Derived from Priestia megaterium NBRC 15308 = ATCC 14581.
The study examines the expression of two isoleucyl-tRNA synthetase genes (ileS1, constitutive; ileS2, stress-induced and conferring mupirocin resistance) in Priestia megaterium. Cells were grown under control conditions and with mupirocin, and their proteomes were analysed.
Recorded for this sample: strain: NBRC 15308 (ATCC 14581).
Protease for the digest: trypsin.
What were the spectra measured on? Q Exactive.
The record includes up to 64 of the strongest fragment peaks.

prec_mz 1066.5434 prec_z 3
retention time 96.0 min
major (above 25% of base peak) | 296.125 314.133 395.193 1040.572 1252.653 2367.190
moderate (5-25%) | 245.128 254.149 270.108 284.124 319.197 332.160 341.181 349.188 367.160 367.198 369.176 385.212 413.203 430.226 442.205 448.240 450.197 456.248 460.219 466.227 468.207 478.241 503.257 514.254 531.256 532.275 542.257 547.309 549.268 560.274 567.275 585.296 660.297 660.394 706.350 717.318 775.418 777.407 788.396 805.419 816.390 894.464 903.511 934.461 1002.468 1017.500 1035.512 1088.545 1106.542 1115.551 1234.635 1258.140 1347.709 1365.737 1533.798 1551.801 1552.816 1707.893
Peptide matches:
* VTAPDTVFPFSQAEGVWLPDHKDIVETAK (good, 90%)
Modifications: none
Elemental formula: C147H221N35O45
Calculated mass: 3196.6081 Da
Mass error: +0.1 ppm
Matched intensity: 64%
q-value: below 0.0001
Taxon: Priestia megaterium
Neutral mass: 3196.608 Da
Stretches of unproven order: V1-F8, P9-E14, G15-V16, P19-D20, T27-K29
Assignments: b3-18 = 254.149, internal-APD = 284.124, internal-PDT-18 = 296.125, internal-PDT = 314.133, y3 = 319.197, internal-PFS = 332.160, internal-PDTV = 413.203, y4-18 = 430.226, y4 = 448.240, internal-PFSQ = 460.219, b5-18 = 466.227, internal-PDHK = 478.241, internal-PFSQA = 531.256, y5 = 547.309, internal-PDTVF = 560.274, b6-18 = 567.275, internal-PFSQAE = 660.297, y6 = 660.394, internal-PDHKDI = 706.350, y7 = 775.418, y8 = 903.511, y9 = 1040.572, y11-18 = 1234.635, y11 = 1252.653, y12 = 1365.737, y13-18 = 1533.798, y13 = 1551.801, y13 iso1 = 1552.816, y15 = 1707.893, y21 = 2367.190